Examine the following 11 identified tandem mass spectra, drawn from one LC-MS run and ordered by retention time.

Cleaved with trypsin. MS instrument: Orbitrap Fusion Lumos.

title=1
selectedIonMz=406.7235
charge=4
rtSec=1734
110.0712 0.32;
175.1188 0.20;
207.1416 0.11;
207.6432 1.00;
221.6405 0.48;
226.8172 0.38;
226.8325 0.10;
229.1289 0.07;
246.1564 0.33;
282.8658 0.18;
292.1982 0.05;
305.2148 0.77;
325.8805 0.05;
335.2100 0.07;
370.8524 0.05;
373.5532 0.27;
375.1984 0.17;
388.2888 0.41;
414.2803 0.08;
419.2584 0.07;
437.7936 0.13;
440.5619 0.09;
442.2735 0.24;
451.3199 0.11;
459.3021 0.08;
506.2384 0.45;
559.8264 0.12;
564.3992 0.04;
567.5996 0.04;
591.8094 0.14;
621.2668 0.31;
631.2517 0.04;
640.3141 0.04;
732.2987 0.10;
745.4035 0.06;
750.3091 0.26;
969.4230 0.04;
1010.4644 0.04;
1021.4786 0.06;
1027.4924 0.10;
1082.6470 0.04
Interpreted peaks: 305.2148 -> whole tag, 221.6405 -> b(1)++, 506.2384 -> y(4)+, 246.1564 -> y(2)+, 110.0712 -> imm(H), 621.2668 -> y(5)+, 373.5532 -> b(4)+++, 750.3091 -> y(6)+, 442.2735 -> b(1)+, 175.1188 -> y(1)+, 375.1984 -> y(3)+, 591.8094 -> y(7)++, 437.7936 -> b(2)++, 559.8264 -> b(4)++, 732.2987 -> y(6)-H2O+, 414.2803 -> a(1)+, 335.2100 -> b(3)+++, 229.1289 -> y(2)-NH3+, 292.1982 -> b(2)+++
Putative peptide: (tmtpro)-HK(tmtpro)EDMEAR [99%]

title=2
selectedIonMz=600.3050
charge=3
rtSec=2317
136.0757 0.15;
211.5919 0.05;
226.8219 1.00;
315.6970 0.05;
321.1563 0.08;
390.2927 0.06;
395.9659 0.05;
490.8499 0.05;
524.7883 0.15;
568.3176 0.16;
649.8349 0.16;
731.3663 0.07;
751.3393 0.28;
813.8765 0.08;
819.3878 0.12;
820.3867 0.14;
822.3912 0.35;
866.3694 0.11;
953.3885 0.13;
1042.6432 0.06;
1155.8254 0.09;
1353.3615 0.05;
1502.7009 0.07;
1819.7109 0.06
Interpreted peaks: 751.3393 -> y(5)+, 649.8349 -> b(9)++, 524.7883 -> b(7)++, 136.0757 -> imm(Y), 953.3885 -> y(7)+, 866.3694 -> y(6)+, 321.1563 -> y(2)-NH3+, 731.3663 -> b(10)++, 315.6970 -> b(3)-NH3++
Putative peptide: (tmtpro)-RVSQASDSYYYR [90%]

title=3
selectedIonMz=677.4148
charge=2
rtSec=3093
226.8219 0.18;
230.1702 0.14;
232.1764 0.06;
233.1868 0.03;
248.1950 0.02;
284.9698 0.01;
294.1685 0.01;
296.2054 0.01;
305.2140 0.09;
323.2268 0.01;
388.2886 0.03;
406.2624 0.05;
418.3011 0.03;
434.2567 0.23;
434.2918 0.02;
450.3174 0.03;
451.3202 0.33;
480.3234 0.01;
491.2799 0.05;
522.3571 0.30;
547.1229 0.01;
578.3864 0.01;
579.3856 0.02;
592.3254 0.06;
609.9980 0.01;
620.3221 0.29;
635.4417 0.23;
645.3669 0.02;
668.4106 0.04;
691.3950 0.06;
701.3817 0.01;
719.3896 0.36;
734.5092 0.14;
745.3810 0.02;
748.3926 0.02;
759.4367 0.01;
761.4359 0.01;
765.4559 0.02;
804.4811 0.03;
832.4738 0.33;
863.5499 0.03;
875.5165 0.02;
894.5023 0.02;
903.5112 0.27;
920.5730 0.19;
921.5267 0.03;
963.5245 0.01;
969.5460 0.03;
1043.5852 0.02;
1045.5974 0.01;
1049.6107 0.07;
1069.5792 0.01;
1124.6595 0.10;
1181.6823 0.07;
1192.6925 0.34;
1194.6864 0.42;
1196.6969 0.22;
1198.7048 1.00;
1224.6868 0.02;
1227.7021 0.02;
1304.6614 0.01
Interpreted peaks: 719.3896 -> b(4)+, 451.3202 -> y(1)+, 832.4738 -> b(5)+, 522.3571 -> y(2)+, 620.3221 -> b(3)+, 903.5112 -> b(6)+, 434.2567 -> b(1)+, 635.4417 -> y(3)+, 920.5730 -> y(6)+, 734.5092 -> y(4)+, 305.2140 -> whole tag, 592.3254 -> a(3)+, 691.3950 -> a(4)+, 406.2624 -> a(1)+, 491.2799 -> b(2)+, 668.4106 -> precursor-H2O++, 804.4811 -> a(5)+, 863.5499 -> y(5)+, 875.5165 -> a(6)+, 434.2918 -> y(1)-NH3+, 701.3817 -> b(4)-H2O+
Putative peptide: (tmtpro)-EGEVLAK(tmtpro) [99%]

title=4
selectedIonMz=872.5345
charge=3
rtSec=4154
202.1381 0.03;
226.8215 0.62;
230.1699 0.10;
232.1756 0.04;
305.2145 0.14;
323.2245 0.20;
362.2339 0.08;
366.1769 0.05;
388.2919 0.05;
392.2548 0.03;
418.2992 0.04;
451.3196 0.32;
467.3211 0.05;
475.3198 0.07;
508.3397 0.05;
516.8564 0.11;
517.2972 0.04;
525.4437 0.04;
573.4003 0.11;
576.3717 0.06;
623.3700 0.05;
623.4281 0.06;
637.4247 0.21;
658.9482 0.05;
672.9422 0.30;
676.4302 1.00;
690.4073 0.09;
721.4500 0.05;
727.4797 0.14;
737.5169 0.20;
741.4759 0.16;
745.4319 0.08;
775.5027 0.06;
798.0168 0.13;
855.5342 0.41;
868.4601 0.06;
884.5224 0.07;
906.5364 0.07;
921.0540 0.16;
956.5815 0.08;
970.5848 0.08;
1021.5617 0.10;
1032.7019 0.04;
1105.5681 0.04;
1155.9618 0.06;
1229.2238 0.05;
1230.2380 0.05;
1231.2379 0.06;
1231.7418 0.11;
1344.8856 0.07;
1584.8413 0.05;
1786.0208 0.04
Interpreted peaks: 676.4302 -> y(3)+, 855.5342 -> b(10)++, 451.3196 -> y(1)+, 672.9422 -> b(7)++, 637.4247 -> b(6)++, 737.5169 -> b(1)+, 921.0540 -> b(11)++, 741.4759 -> b(8)++, 305.2145 -> whole tag, 798.0168 -> b(9)++, 516.8564 -> b(4)++, 573.4003 -> b(5)++, 1021.5617 -> y(6)+, 970.5848 -> b(12)++, 1344.8856 -> b(7)+, 906.5364 -> y(5)+, 775.5027 -> y(4)+, 508.3397 -> b(4)-NH3++, 467.3211 -> b(3)++, 366.1769 -> HLD internal, 1032.7019 -> b(4)+
Putative peptide: (tmtpro)-K(tmtpro)PVVLQAHLDMVPQK(tmtpro) [99%]

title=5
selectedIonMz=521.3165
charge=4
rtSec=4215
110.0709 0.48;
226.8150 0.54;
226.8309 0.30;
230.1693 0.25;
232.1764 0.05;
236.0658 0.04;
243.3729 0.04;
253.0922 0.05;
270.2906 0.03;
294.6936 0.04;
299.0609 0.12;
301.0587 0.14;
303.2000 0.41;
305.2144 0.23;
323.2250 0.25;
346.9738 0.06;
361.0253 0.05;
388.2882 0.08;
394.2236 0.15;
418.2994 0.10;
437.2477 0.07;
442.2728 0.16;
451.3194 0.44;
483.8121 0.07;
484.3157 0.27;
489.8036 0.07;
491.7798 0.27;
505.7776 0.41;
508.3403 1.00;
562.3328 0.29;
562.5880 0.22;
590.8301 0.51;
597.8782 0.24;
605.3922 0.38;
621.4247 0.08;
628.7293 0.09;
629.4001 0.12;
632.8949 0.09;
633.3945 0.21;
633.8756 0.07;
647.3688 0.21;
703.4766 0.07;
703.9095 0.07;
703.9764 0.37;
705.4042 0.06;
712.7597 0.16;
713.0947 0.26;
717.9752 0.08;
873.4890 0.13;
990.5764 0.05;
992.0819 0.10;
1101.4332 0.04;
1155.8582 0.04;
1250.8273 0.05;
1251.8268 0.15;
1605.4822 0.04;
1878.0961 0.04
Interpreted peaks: 508.3403 -> y(2)+, 590.8301 -> b(8)++, 110.0709 -> imm(H), 451.3194 -> y(1)+, 303.2000 -> y(3)++, 505.7776 -> b(6)++, 605.3922 -> y(3)+, 305.2144 -> whole tag, 647.3688 -> b(9)++, 442.2728 -> b(1)+, 394.2236 -> b(8)+++, 873.4890 -> b(5)+, 437.2477 -> b(5)++, 703.9095 -> b(10)++
Putative peptide: (tmtpro)-HFGLNHLGLLAPGK(tmtpro) [99%]

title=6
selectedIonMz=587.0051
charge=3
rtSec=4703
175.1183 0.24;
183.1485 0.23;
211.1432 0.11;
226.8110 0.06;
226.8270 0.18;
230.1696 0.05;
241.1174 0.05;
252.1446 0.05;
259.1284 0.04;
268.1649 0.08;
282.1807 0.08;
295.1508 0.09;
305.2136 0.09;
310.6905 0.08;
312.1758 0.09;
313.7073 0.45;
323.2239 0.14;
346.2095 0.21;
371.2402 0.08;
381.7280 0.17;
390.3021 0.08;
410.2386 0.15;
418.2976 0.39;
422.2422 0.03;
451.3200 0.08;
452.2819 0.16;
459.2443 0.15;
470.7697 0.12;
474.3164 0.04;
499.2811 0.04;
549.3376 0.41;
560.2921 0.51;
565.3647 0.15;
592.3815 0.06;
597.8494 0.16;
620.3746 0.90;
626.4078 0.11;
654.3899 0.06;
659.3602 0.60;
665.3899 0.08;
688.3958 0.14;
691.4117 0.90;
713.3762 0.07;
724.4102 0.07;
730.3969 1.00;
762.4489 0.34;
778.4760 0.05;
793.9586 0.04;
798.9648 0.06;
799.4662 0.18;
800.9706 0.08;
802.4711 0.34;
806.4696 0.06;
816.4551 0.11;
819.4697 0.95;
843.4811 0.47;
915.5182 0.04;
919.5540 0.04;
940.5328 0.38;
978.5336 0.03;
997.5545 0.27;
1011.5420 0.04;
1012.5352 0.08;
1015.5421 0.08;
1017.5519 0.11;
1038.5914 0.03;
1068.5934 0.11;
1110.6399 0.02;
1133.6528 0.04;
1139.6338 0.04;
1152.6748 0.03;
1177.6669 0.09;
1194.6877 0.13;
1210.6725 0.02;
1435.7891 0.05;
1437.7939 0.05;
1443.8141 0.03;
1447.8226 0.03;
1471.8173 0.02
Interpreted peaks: 730.3969 -> y(6)+, 819.4697 -> b(6)+, 620.3746 -> b(3)+, 691.4117 -> b(4)+, 659.3602 -> y(5)+, 560.2921 -> y(4)+, 843.4811 -> y(7)+, 549.3376 -> b(2)+, 418.2976 -> b(1)+, 940.5328 -> y(8)+, 762.4489 -> b(5)+, 997.5545 -> y(9)+, 175.1183 -> y(1)+, 183.1485 -> PL-CO internal, 459.2443 -> y(3)+, 470.7697 -> y(8)++, 211.1432 -> PL internal, 1068.5934 -> y(10)+, 305.2136 -> whole tag, 312.1758 -> y(2)+, 295.1508 -> y(2)-NH3+, 282.1807 -> PLA internal, 390.3021 -> a(1)+, 268.1649 -> GPL internal, 713.3762 -> y(6)-NH3+, 592.3815 -> a(3)+, 499.2811 -> y(9)++, 1139.6338 -> y(11)+, 1447.8226 -> b(12)+, 422.2422 -> y(7)++, 1210.6725 -> y(12)+
Putative peptide: (tmtpro)-IMAAAGPLAVTFHR [99%]

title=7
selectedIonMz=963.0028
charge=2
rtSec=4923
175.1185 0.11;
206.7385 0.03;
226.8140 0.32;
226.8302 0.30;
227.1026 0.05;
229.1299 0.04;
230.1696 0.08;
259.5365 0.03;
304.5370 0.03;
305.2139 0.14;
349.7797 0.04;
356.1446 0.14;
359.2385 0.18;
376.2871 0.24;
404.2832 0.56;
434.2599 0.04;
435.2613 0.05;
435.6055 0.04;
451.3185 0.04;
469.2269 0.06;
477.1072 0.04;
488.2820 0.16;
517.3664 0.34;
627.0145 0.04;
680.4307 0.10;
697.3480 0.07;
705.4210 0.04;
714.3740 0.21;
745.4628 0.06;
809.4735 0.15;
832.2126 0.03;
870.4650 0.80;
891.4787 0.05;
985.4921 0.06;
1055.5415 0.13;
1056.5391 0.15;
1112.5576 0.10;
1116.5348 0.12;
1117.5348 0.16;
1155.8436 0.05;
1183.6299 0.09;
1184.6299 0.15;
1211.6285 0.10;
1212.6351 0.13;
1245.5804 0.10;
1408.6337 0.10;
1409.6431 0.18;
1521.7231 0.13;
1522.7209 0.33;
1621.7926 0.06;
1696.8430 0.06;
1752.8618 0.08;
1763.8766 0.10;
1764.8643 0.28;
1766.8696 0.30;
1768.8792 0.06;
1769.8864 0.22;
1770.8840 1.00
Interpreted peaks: 870.4650 -> y(8)+, 404.2832 -> b(1)+, 517.3664 -> b(2)+, 376.2871 -> a(1)+, 714.3740 -> y(6)+, 359.2385 -> y(3)+, 488.2820 -> y(4)+, 1117.5348 -> y(10)+ isotope, 1056.5391 -> b(6)+ isotope, 809.4735 -> b(4)+, 356.1446 -> PEE internal, 305.2139 -> whole tag, 1521.7231 -> y(13)+, 1055.5415 -> b(6)+, 1212.6351 -> b(8)+ isotope, 1116.5348 -> y(10)+, 175.1185 -> y(1)+, 1245.5804 -> y(11)+, 680.4307 -> b(3)+, 1112.5576 -> b(7)+, 1211.6285 -> b(8)+, 1408.6337 -> y(12)+, 1183.6299 -> a(8)+, 697.3480 -> y(6)-NH3+, 469.2269 -> PEEL internal, 985.4921 -> y(9)+, 227.1026 -> PE internal, 229.1299 -> y(2)-NH3+
Putative peptide: (tmtpro)-VLYEMDGVPEELAR [99%]

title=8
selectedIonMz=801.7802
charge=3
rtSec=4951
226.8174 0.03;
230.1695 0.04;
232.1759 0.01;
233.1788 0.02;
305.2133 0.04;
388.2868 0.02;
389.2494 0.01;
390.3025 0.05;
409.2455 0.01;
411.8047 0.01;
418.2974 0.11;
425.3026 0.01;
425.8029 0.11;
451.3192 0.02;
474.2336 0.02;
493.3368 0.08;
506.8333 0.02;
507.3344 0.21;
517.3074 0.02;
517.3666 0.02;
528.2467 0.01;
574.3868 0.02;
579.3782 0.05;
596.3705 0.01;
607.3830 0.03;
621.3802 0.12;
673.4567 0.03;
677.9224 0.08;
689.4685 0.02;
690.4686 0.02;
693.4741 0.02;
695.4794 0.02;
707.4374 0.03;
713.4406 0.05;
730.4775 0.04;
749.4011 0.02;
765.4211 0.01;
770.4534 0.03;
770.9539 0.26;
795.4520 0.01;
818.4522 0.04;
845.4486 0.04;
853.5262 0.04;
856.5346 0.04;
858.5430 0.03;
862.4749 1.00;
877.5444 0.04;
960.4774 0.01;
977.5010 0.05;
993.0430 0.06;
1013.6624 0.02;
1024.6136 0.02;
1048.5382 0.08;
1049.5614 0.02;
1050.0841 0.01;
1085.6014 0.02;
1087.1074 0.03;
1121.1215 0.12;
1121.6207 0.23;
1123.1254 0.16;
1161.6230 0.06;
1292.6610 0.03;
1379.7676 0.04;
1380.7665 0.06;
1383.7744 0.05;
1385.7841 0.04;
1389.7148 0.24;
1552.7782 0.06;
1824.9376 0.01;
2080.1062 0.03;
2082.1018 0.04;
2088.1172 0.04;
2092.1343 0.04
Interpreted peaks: 418.2974 -> b(1)+, 579.3782 -> y(3)+, 390.3025 -> a(1)+, 305.2133 -> whole tag, 877.5444 -> b(6)+, 730.4775 -> b(5)+, 673.4567 -> b(4)+, 707.4374 -> y(4)+, 1024.6136 -> b(7)+, 517.3666 -> b(2)+, 574.3868 -> b(3)+, 451.3192 -> y(1)+
Putative peptide: (tmtpro)-LVGVGFFTSGGNGAQQAGK(tmtpro) [90%]
Another precursor seems to contribute: (tmtpro)-IK(tmtpro)YPMLADPTFQLTR, charge 3, m/z 801.46; its peaks: 389.2494 -> y(3)+, 517.3074 -> y(4)+, 765.4211 -> y(6)+, 862.4749 -> y(7)+, 977.5010 -> y(8)+, 1013.6624 -> b(3)+, 1048.5382 -> y(9)+, 1161.6230 -> y(10)+, 1292.6610 -> y(11)+, 1389.7148 -> y(12)+, 1552.7782 -> y(13)+

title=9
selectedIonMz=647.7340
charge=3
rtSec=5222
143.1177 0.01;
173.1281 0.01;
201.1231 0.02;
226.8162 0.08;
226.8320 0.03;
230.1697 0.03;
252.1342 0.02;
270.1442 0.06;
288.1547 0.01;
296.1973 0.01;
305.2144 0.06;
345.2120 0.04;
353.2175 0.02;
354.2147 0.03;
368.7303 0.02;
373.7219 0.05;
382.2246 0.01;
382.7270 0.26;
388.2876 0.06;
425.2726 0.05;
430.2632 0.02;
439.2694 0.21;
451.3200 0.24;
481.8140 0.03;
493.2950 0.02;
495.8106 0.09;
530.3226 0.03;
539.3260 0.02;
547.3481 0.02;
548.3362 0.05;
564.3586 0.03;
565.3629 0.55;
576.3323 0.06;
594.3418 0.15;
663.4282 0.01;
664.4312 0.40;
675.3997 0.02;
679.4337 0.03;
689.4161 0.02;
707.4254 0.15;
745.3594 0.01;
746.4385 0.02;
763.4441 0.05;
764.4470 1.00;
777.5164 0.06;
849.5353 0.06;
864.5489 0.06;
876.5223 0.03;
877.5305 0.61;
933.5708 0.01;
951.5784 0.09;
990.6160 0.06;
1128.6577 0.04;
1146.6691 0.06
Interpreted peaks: 764.4470 -> b(5)+, 877.5305 -> b(6)+, 565.3629 -> y(2)+, 664.4312 -> y(3)+, 451.3200 -> y(1)+, 707.4254 -> b(4)+, 594.3418 -> b(3)+, 951.5784 -> y(6)+, 576.3323 -> b(3)-H2O+, 777.5164 -> y(4)+, 1146.6691 -> b(9)-H2O+, 849.5353 -> a(6)+, 270.1442 -> ISS-H2O internal, 990.6160 -> b(7)+, 305.2144 -> whole tag, 864.5489 -> y(5)+, 548.3362 -> y(2)-NH3+, 679.4337 -> a(4)+, 201.1231 -> IS internal, 689.4161 -> b(4)-H2O+, 746.4385 -> b(5)-H2O+, 547.3481 -> y(2)-H2O+, 493.2950 -> b(2)+, 288.1547 -> ISS internal, 173.1281 -> IS-CO internal, 933.5708 -> y(6)-H2O+
Putative peptide: (tmtpro)-STTIGIISSLVNK(tmtpro) [99%]

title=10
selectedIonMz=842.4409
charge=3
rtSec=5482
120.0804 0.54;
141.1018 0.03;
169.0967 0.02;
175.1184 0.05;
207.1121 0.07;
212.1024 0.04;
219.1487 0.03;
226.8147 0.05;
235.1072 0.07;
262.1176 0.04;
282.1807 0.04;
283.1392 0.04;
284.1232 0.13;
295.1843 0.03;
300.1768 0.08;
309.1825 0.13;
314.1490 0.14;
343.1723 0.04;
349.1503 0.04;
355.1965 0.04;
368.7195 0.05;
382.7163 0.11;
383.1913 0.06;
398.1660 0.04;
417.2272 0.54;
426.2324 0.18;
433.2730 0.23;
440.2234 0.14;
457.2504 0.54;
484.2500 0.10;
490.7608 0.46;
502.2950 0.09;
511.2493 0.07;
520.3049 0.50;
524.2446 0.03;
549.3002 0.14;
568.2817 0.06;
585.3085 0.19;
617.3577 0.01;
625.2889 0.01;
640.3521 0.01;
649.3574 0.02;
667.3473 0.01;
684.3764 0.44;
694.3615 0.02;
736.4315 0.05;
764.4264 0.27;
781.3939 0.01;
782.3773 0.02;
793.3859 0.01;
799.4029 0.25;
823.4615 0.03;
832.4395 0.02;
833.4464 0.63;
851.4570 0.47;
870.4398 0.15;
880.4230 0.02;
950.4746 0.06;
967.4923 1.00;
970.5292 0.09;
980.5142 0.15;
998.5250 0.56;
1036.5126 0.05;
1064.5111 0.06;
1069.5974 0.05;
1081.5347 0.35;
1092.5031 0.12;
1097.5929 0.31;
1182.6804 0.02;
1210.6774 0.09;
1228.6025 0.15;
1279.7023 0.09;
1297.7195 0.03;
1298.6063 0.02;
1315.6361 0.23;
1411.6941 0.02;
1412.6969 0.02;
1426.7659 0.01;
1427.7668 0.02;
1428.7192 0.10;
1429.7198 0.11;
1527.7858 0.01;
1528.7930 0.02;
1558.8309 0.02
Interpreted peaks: 967.4923 -> y(9)+, 833.4464 -> b(5)-H2O+, 998.5250 -> b(6)+, 120.0804 -> imm(F), 457.2504 -> y(4)+, 520.3049 -> b(2)+, 851.4570 -> b(5)+, 684.3764 -> y(6)+, 1081.5347 -> y(10)+, 1097.5929 -> b(7)+, 764.4264 -> b(4)+, 799.4029 -> y(7)+, 1315.6361 -> y(12)+, 433.2730 -> b(1)+, 585.3085 -> y(5)+, 870.4398 -> y(8)+, 1228.6025 -> y(11)+, 980.5142 -> b(6)-H2O+, 440.2234 -> y(4)-NH3+, 284.1232 -> PAD internal, 1429.7198 -> y(13)+ isotope, 484.2500 -> y(9)++, 1428.7192 -> y(13)+, 1210.6774 -> b(8)+, 970.5292 -> a(6)+, 1279.7023 -> b(9)-H2O+, 502.2950 -> b(2)-H2O+, 207.1121 -> FS-CO internal, 511.2493 -> PADVQ internal, 235.1072 -> FS internal, 1064.5111 -> y(10)-NH3+, 383.1913 -> PADV internal, 568.2817 -> y(5)-NH3+, 950.4746 -> y(9)-NH3+, 175.1184 -> y(1)+, 736.4315 -> a(4)+, 1069.5974 -> a(7)+, 398.1660 -> NPAD internal, 212.1024 -> NP internal, 262.1176 -> FN internal, 349.1503 -> SFN internal, 343.1723 -> y(3)-NH3+, 283.1392 -> NPA internal, 1297.7195 -> b(9)+, 823.4615 -> a(5)+, 141.1018 -> PA-CO internal, 169.0967 -> PA internal, 1298.6063 -> y(12)-NH3+, 1558.8309 -> b(11)+, 1427.7668 -> b(10)-H2O+ isotope, 1412.6969 -> y(13)-NH3+ isotope, 1411.6941 -> y(13)-NH3+, 782.3773 -> y(7)-NH3+, 1182.6804 -> a(8)+, 1528.7930 -> y(14)+ isotope, 1426.7659 -> b(10)-H2O+, 781.3939 -> y(7)-H2O+, 667.3473 -> y(6)-NH3+, 617.3577 -> b(3)+, 1527.7858 -> y(14)+
Putative peptide: (tmtpro)-QSPFSFVLSFNPADVQPNAR [99%]

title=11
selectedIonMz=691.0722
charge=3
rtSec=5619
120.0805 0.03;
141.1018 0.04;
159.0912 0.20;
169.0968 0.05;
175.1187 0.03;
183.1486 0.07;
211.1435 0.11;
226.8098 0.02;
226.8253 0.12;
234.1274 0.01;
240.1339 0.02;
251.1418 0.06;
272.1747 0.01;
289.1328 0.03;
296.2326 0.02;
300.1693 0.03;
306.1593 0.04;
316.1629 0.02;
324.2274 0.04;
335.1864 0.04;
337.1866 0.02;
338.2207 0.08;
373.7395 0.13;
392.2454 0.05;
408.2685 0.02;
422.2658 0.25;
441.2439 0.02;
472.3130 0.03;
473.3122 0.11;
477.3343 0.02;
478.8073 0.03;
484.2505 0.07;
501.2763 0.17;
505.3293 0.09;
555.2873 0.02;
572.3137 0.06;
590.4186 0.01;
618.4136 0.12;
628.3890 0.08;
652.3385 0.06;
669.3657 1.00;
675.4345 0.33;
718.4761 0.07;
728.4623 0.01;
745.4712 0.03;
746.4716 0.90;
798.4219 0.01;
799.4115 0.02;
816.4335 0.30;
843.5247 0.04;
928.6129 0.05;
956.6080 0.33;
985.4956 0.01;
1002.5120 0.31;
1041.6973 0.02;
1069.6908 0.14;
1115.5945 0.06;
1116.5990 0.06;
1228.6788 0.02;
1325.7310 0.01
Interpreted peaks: 669.3657 -> y(7)+, 746.4716 -> b(5)+, 956.6080 -> b(7)+, 675.4345 -> b(4)+, 1002.5120 -> y(9)+, 816.4335 -> y(8)+, 159.0912 -> imm(W), 501.2763 -> y(5)+, 1069.6908 -> b(8)+, 618.4136 -> b(3)+, 211.1435 -> PL internal, 505.3293 -> b(2)+, 484.2505 -> y(5)-NH3+, 718.4761 -> a(5)+, 183.1486 -> PL-CO internal, 572.3137 -> y(6)+, 251.1418 -> y(5)++, 1116.5990 -> y(10)+ isotope, 652.3385 -> y(7)-NH3+, 1115.5945 -> y(10)+, 392.2454 -> b(1)+, 169.0968 -> AP internal, 928.6129 -> a(7)+, 335.1864 -> y(7)++, 324.2274 -> PLI internal, 141.1018 -> AP-CO internal, 843.5247 -> b(6)+, 120.0805 -> imm(F), 300.1693 -> IW internal, 175.1187 -> y(1)+, 337.1866 -> PAPA internal, 316.1629 -> y(3)-NH3+, 477.3343 -> a(2)+, 240.1339 -> APA internal, 799.4115 -> y(8)-NH3+, 1041.6973 -> a(8)+, 1228.6788 -> y(11)+, 555.2873 -> y(6)-NH3+, 1325.7310 -> y(12)+, 590.4186 -> a(3)+, 272.1747 -> IW-CO internal, 798.4219 -> y(8)-H2O+, 728.4623 -> b(5)-H2O+
Putative peptide: (tmtpro)-SLLGAPLIWFPAPAASR [99%]